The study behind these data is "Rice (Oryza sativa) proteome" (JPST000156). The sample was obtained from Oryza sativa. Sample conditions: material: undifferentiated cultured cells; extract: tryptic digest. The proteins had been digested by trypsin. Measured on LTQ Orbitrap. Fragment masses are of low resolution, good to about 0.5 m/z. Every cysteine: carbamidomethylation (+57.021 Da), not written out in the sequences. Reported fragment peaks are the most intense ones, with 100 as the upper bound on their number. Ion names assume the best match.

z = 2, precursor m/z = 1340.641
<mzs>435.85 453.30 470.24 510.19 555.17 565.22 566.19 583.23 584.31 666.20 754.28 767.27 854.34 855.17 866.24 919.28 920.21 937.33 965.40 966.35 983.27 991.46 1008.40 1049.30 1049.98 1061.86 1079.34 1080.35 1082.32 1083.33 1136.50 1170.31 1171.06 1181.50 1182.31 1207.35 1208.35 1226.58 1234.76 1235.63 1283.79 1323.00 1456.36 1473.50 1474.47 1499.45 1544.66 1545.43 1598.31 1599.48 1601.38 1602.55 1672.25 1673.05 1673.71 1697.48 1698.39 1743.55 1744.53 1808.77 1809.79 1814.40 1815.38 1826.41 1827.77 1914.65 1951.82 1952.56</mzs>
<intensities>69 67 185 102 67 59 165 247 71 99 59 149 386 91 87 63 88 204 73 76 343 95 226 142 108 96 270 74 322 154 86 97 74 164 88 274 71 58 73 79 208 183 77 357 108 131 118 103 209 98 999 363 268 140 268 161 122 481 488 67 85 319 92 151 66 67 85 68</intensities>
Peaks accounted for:
510.19 y4
666.20 y6
767.27 y7
854.34 y8
983.27 y9
1082.32 y10
1181.50 y11
1473.50 y13
1544.66 y14
1601.38 y15
1743.55 y17
1814.40 y18
1049.30 y20(2+)
1170.31 y22(2+)
1234.76 y23(2+)
1283.79 y24(2+)
470.24 b4
583.23 b5
866.24 b7
937.33 b8
1008.40 b9
1079.34 b10
1136.50 b11
1207.35 b12
1499.45 b14
1598.31 b15
1697.48 b16
965.40 y9-H2O
966.35 y9-NH3
1456.36 y13-NH3
565.22 b5-H2O
566.19 b5-NH3
919.28 b8-H2O
920.21 b8-NH3
1808.77 b17-H2O
1809.79 b17-NH3
555.17 a5
584.31 b5 M+1
855.17 y8 M+1
1080.35 b10 M+1
1083.33 y10 M+1
1182.31 y11 M+1
1208.35 b12 M+1
1474.47 y13 M+1
1599.48 b15 M+1
1602.55 y15 M+1
1698.39 b16 M+1
1744.53 y17 M+1
1815.38 y18 M+1
First choice: NPEEIPWAAAGAEYVVESTGVFTDK
Estimated confidence: high
Modifications: none
Molecular formula: C121H178N28O41
Calculated mass: 2679.2704 Da
Explained intensity: 81%
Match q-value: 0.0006
Neutral mass: 2679.267 Da
Order not shown by the fragments: P6-W7, E13-Y14, G20-V21, F22-K25